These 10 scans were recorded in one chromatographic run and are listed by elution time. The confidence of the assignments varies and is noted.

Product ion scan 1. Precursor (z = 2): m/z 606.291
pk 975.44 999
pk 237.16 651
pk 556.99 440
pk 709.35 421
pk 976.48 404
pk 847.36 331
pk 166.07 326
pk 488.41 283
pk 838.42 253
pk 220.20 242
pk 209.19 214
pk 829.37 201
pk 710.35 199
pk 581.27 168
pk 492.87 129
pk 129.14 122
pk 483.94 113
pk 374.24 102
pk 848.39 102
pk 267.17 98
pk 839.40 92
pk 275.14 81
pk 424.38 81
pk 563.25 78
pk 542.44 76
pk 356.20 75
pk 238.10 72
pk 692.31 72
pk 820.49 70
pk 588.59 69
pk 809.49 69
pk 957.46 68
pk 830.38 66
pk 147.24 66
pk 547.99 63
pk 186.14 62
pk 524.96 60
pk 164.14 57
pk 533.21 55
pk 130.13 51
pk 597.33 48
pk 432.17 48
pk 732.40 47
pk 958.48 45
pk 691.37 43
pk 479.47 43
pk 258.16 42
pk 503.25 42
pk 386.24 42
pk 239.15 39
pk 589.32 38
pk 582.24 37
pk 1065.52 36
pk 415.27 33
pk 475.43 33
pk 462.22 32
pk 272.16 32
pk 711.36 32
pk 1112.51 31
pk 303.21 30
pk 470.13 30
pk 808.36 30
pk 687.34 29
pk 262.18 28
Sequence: VHHEPQLSDK with a sodium ion in place of a proton (+21.982 Da) (unlocalised)
How sure: fairly high
Protein match: Calumenin (CALU, O43852)
Assignments: 147.24 -> y1, 262.18 -> y2, 462.22 -> y4, 687.34 -> y6, 838.42 -> y7, 975.44 -> y8, 488.41 -> y8^2, 1112.51 -> y9, 556.99 -> y9^2, 237.16 -> b2, 374.24 -> b3, 1065.52 -> b9, 129.14 -> y1-H2O, 820.49 -> y7-H2O, 957.46 -> y8-H2O, 356.20 -> b3-H2O, 732.40 -> b6-H2O, 209.19 -> a2, 597.33 -> p-H2O^2, 839.40 -> y7 iso1, 976.48 -> y8 iso1

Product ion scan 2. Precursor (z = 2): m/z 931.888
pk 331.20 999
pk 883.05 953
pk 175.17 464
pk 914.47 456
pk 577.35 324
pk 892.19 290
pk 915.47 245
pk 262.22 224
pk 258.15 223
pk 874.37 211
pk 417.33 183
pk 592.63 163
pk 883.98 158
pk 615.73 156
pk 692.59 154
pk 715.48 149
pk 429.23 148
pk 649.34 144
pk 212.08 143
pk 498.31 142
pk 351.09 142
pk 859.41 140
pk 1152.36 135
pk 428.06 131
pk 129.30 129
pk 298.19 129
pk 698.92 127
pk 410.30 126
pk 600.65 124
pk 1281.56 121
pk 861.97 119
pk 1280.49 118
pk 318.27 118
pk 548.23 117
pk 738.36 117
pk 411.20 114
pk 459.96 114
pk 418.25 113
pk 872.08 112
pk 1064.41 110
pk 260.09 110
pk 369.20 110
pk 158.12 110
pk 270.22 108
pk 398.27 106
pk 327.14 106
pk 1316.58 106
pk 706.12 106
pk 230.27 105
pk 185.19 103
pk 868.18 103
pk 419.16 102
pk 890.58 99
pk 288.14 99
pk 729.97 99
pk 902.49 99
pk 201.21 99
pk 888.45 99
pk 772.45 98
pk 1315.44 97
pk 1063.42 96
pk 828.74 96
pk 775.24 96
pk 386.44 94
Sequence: C(cam)PSTHSEELHDC(cam)IQK with a sodium ion in place of a proton (+21.982 Da) (unlocalised)
How sure: low
Assignments: 548.23 -> y4, 1064.41 -> y8, 1280.49 -> y10, 258.15 -> b2, 1063.42 -> b9, 1315.44 -> b11, 327.14 -> b3-H2O, 428.06 -> b4-H2O, 230.27 -> a2

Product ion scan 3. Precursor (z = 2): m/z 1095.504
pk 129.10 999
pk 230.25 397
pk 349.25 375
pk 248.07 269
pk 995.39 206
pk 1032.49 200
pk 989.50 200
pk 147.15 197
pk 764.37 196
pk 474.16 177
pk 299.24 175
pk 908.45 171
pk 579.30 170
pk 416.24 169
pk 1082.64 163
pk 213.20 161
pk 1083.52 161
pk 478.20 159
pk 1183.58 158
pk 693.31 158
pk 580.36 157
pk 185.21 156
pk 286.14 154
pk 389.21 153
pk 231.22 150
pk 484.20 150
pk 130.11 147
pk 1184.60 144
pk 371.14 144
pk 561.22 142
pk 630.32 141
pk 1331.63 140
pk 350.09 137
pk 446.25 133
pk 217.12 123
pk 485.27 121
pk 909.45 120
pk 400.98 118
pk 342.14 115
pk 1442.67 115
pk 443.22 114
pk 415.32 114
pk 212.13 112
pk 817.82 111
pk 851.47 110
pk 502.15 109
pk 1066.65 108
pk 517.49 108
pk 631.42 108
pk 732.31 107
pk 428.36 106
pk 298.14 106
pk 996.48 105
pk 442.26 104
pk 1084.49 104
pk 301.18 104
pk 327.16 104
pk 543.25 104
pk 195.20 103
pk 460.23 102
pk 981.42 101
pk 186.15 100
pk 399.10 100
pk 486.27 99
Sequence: TKSEN(deam)GLEFTSSGSANTETTK
How sure: fairly high
Chemical formula: C89H144N24O40
Matched intensity: 53%
Bonds covered: 15 of 20
Protein match: Non-selective voltage-gated ion channel VDAC1 (VDAC1, P21796)
Assignments: 147.15 -> y1, 248.07 -> y2, 349.25 -> y3, 478.20 -> y4, 579.30 -> y5, 693.31 -> y6, 764.37 -> y7, 851.47 -> y8, 908.45 -> y9, 995.39 -> y10, 1082.64 -> y11, 1183.58 -> y12, 230.25 -> b2, 446.25 -> b4, 561.22 -> b5, 129.10 -> y1-H2O, 460.23 -> y4-H2O, 1442.67 -> y14-NH3, 212.13 -> b2-H2O, 213.20 -> b2-NH3, 299.24 -> b3-H2O, 543.25 -> b5-H2O, 989.50 -> b9-H2O, 909.45 -> y9 iso1, 996.48 -> y10 iso1, 1184.60 -> y12 iso1

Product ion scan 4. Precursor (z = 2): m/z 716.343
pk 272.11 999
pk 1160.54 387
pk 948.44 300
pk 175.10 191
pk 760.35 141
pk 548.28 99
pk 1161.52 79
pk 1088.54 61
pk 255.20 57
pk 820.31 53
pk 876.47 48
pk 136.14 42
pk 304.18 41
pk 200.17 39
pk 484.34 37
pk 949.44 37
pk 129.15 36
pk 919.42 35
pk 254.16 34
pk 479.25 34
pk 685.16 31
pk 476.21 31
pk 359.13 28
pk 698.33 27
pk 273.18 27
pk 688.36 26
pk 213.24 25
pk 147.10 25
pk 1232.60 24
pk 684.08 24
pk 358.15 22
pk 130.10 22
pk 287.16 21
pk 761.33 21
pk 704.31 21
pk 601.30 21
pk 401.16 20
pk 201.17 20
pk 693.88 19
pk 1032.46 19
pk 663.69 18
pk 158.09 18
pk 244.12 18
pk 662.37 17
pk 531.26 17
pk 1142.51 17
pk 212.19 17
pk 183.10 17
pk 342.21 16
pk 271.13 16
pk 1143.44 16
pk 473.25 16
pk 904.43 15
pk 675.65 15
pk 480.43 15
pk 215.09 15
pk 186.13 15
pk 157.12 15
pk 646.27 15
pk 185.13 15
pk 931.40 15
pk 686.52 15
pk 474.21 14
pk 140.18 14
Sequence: LTADFREDPDPR
How sure: fairly high
Chemical formula: C61H94N18O22
Matched intensity: 62%
Bonds covered: 5 of 11
Assignments: 175.10 -> y1, 272.11 -> y2, 484.34 -> y4, 548.28 -> b5, 704.31 -> b6, 948.44 -> b8, 1160.54 -> b10, 254.16 -> y2-H2O, 255.20 -> y2-NH3, 949.44 -> b8 iso1, 1161.52 -> b10 iso1

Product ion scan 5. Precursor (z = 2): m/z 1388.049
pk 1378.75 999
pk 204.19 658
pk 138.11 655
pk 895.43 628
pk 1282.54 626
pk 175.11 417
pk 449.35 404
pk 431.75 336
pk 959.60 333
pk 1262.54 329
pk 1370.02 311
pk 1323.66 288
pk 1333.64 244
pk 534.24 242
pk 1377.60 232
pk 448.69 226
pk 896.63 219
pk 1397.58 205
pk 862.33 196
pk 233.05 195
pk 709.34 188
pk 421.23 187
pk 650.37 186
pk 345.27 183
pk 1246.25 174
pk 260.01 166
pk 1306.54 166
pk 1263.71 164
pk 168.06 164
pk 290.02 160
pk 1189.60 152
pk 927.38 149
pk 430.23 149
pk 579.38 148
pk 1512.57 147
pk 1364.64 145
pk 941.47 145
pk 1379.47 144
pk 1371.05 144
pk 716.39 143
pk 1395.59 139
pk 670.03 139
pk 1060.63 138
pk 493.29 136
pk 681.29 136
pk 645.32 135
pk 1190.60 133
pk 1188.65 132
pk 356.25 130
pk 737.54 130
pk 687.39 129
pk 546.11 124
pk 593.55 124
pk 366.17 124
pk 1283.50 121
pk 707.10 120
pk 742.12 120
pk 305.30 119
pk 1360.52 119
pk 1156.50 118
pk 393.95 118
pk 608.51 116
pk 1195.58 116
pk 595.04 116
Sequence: RYEPYGMYSDDDANSDASSVC(cam)SER picked at isotope +1
How sure: fairly high
Chemical formula: C112H164N32O47S2
Matched intensity: 39%
Bonds covered: 9 of 23
Protein match: CLIP-associating protein 1 (CLASP1, Q7Z460)
Assignments: 175.11 -> y1, 650.37 -> y5, 895.43 -> y8, 1282.54 -> y12, 1397.58 -> y13, 1512.57 -> y14, 449.35 -> b3, 709.34 -> b5, 1060.63 -> b8, 1262.54 -> b10, 1377.60 -> b11, 534.24 -> y4-NH3, 1360.52 -> b11-NH3, 421.23 -> a3, 681.29 -> a5, 1378.75 -> p-H2O^2, 1263.71 -> b10 iso1, 1283.50 -> y12 iso1

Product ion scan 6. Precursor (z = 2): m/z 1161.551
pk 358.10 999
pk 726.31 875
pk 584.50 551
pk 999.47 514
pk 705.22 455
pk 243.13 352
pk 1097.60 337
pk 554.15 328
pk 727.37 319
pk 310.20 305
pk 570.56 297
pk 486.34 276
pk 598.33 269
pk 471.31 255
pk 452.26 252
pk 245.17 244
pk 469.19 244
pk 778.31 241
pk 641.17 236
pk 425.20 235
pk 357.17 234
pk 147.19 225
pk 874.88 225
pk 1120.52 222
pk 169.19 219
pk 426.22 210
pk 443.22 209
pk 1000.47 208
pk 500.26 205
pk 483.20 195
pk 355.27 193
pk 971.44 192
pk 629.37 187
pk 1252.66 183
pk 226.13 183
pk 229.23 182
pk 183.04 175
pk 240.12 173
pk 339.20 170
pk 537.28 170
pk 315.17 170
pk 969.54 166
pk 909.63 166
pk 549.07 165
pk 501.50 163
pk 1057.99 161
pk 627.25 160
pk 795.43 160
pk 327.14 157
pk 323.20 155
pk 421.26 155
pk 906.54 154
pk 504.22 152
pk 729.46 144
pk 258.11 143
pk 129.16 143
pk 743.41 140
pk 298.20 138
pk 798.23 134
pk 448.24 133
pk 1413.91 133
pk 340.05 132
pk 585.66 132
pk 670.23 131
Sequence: LEDLLQDAQDEKEQLN(deam)EYK
How sure: fairly high
Chemical formula: C99H156N24O40
Matched intensity: 30%
Bonds covered: 8 of 18
Protein match: Plectin (PLEC, Q15149)
Assignments: 147.19 -> y1, 310.20 -> y2, 554.15 -> y4, 795.43 -> y6, 243.13 -> b2, 358.10 -> b3, 471.31 -> b4, 584.50 -> b5, 129.16 -> y1-H2O, 421.26 -> y3-H2O, 537.28 -> y4-NH3, 778.31 -> y6-NH3, 906.54 -> y7-H2O, 1252.66 -> b11-H2O, 443.22 -> a4, 585.66 -> b5 iso1

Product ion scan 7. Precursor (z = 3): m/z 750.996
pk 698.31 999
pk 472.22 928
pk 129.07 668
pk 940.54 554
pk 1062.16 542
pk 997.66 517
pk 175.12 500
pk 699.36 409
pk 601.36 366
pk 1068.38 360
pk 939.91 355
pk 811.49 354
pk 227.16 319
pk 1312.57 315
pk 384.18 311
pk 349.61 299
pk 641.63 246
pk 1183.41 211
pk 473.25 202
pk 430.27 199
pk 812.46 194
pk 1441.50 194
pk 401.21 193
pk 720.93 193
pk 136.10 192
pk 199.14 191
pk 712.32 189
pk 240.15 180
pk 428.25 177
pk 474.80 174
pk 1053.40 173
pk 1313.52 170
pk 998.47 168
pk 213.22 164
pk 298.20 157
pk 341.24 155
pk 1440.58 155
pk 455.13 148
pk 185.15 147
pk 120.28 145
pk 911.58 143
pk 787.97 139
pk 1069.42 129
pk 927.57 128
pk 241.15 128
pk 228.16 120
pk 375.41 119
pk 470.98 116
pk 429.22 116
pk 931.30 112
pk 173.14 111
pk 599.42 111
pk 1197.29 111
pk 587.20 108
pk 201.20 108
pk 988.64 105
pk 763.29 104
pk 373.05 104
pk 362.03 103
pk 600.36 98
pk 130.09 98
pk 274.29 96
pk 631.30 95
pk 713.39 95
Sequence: KEDGTFYEFGEDIPEAPER, carrying a sodium ion in place of a proton (+21.982 Da) at an undetermined site
How sure: fairly high
Protein match: Asparagine--tRNA ligase, cytoplasmic (NARS1, O43776)
Assignments: 175.12 -> y1, 401.21 -> y3, 201.20 -> y3^2, 472.22 -> y4, 601.36 -> y5, 698.31 -> y6, 811.49 -> y7, 474.80 -> y8^2, 641.63 -> y11^2, 911.58 -> y15^2, 939.91 -> y16^2, 997.66 -> y17^2, 1062.16 -> y18^2, 373.05 -> b3, 430.27 -> b4, 1440.58 -> b12, 720.93 -> b12^2, 384.18 -> y3-NH3, 988.64 -> y17-H2O^2, 240.15 -> b2-H2O, 136.10 -> imm Y, 473.25 -> y4 iso1, 699.36 -> y6 iso1, 812.46 -> y7 iso1

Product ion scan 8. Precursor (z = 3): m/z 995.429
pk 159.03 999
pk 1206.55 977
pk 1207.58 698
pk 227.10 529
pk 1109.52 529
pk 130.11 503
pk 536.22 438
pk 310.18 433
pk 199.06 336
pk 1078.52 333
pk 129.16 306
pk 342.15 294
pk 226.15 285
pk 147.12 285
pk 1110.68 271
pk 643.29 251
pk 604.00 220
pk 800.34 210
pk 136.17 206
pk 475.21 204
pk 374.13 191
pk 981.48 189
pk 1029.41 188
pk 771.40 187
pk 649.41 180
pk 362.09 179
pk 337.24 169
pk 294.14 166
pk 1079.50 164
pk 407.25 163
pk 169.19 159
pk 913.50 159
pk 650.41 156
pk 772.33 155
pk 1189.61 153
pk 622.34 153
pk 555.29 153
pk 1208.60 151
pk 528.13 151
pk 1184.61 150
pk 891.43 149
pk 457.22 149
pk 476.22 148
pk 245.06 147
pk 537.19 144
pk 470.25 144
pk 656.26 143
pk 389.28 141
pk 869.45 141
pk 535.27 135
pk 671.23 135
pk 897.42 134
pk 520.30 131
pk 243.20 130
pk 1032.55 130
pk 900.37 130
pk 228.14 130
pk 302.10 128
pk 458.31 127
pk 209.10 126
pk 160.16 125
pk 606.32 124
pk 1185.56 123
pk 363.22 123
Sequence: unknown

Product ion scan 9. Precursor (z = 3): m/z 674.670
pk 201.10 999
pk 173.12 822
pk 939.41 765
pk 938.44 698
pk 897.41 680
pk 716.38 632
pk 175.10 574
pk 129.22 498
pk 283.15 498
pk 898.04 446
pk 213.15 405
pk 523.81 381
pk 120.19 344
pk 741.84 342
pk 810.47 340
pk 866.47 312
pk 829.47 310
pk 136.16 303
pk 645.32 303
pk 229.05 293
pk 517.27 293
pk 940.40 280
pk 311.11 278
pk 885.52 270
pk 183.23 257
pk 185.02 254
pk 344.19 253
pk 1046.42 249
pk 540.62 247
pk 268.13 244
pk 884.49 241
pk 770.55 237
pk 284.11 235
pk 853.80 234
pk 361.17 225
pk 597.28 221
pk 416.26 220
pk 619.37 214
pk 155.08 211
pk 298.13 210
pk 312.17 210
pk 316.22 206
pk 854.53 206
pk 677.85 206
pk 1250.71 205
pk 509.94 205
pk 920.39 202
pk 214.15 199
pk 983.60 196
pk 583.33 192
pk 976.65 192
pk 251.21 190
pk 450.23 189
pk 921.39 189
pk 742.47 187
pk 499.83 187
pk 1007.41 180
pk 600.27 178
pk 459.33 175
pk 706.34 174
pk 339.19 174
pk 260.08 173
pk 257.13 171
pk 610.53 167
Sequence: unknown

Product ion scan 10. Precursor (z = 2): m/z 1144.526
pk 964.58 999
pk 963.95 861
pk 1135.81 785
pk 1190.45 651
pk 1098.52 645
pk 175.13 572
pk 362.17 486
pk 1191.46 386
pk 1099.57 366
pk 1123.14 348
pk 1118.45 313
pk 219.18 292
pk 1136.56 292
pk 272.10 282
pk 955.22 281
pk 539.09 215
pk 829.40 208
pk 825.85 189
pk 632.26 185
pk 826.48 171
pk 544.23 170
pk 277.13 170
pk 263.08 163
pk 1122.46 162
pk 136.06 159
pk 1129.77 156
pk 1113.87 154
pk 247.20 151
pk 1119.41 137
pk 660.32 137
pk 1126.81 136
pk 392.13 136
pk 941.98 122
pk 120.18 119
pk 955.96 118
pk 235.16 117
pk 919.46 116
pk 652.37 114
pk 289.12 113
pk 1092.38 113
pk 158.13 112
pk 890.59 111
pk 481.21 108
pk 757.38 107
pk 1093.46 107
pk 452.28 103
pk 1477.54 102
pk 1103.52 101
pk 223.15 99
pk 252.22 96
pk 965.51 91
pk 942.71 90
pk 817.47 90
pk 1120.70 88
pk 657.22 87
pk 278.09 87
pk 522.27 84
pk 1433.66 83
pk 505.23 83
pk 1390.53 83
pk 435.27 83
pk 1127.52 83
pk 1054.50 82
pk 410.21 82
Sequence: VFDFELSSQDMTTLLSYNR and a sodium ion in place of a proton (+21.982 Da), position not fixed by the fragments
How sure: fairly high
Protein match: Aldo-keto reductase family 1 member B1 (AKR1B1, P15121)
Assignments: 175.13 -> y1, 289.12 -> y2, 452.28 -> y3, 539.09 -> y4, 652.37 -> y5, 1098.52 -> y9, 890.59 -> y15^2, 963.95 -> y16^2, 247.20 -> b2, 362.17 -> b3, 660.32 -> b5, 1190.45 -> b10, 158.13 -> y1-NH3, 272.10 -> y2-NH3, 522.27 -> y4-NH3, 219.18 -> a2, 481.21 -> a4, 632.26 -> a5, 919.46 -> a8, 1135.81 -> p-H2O^2, 120.18 -> imm F, 136.06 -> imm Y, 1099.57 -> y9 iso1, 1191.46 -> b10 iso1

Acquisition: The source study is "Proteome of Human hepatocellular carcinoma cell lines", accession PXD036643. Species: Homo sapiens. Proteins were digested with trypsin. MS/MS on Q Exactive HF, fragmentation by HCD. Low-resolution MS/MS; allow 0.5 m/z on fragment masses.